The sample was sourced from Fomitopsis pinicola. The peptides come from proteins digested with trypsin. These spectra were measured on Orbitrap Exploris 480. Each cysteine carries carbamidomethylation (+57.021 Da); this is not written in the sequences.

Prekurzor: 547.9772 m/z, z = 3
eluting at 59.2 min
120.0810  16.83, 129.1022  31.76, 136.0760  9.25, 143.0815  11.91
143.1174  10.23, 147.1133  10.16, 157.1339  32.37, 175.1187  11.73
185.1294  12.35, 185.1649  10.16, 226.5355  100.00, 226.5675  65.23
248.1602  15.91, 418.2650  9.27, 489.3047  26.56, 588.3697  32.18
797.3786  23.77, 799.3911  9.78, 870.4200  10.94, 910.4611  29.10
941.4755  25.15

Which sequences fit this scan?
AADQKAVDAAIVAAVTK
How sure: very strong, 99%

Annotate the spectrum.
129.10  y1-H2O
143.08  b2
147.11  y1
248.16  y2
418.27  y4
489.30  y5
588.37  y6
799.39  b8
870.42  b9
941.48  b10

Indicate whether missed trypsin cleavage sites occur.
After K5; 1 in total.